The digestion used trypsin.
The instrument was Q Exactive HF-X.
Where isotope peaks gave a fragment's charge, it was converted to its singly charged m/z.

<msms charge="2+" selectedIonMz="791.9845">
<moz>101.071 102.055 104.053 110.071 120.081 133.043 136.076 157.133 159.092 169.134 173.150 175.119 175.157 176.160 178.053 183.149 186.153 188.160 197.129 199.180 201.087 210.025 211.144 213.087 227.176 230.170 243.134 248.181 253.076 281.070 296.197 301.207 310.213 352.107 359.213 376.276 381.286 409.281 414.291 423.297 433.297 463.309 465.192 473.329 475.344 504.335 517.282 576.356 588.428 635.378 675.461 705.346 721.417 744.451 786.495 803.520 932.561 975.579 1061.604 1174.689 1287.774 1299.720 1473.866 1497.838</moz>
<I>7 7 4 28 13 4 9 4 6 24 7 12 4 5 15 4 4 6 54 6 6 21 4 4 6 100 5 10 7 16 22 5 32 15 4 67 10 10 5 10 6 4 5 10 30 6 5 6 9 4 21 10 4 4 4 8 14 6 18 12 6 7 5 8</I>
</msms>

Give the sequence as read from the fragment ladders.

Charge 2+ and m/z 791.9845 put the neutral mass of the precursor at 1581.954 Da.

Here is the y series, read from the C-terminus and starting from water plus a proton (19.018):
y1 376.276: +357.258 = K(+229.16)
y2 475.344: +99.068 = V
y3 588.428: +113.084 = L/I
y4 675.461: +87.033 = S
y5 803.520: +128.059 = Q
y6 932.561: +129.041 = E
y7 1061.604: +129.043 = E
y8 1174.689: +113.085 = L/I
y9 1287.774: +113.085 = L/I
The last y ion falls 295.19 short of MH+, which corresponds to residues left unassigned

b ladder as read from the N-terminus, with a proton (1.007) as the base:
b2 197.129: +196.122 = a gap consistent with P + V
b3 296.197: +99.068 = V
b4 409.281: +113.084 = L/I

Putting the steps together: <196.122>VLLEEQSLVK[TMT6plex]. This is not a full sequence. Leu and Ile weigh the same, so both are written L.

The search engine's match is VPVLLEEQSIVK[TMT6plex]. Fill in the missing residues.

Gap 196.122 -> VP (196.121)
Total: 1581.954 Da calculated, 1581.954 Da from the precursor.

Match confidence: confident, 99%
Identified fragments: 230.17 whole tag, 376.28 y1, 197.13 b2, 310.21 int. PVL, 475.34 y2, 169.13 a2, 296.20 b3, 675.46 y4, 1061.60 y7, 932.56 y6, 1174.69 y8, 409.28 b4, 423.30 int. PVLL, 381.29 a4, 588.43 y3, 803.52 y5, 101.07 Q immonium, 102.06 E immonium, 1287.77 y9, 786.50 y5-NH3